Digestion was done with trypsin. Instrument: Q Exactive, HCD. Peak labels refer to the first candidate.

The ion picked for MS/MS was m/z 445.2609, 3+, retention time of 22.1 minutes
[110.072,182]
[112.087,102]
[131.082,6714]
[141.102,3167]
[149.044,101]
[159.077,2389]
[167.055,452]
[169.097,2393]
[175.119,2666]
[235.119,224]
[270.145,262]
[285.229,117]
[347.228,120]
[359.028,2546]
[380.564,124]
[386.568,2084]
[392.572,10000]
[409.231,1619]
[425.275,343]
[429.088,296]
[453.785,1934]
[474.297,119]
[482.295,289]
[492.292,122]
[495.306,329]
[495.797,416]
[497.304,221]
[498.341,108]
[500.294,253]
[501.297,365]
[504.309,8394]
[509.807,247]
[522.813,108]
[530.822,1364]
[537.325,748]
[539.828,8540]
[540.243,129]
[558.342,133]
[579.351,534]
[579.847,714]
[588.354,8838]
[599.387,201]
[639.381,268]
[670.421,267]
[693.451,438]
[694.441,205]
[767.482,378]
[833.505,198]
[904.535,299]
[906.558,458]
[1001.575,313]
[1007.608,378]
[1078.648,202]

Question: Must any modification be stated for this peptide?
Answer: Yes. To report: dimethylation on K9.

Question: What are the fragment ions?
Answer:
392.57	y11+++
588.35	y11++
539.83	y10++
504.31	y9++
131.08	a2
141.10	internal-AP-CO
175.12	y1
169.10	internal-AP
159.08	b2
453.79	y8++
409.23	y3
530.82	y10-H2O++
537.33	y4
579.85	y11-NH3++
579.35	y11-H2O++
906.56	y8
693.45	y5
495.80	y9-NH3++
1007.61	y9
425.28	y7++
495.31	y9-H2O++
270.15	internal-PAT
235.12	internal-PH
1078.65	y10
110.07	Imm-H
347.23	y5++
285.23	internal-K[Dimethyl]K
112.09	Imm-R-NH3

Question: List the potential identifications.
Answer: SAPATGGVK[Dimethyl]KPHR
Confidence: 90%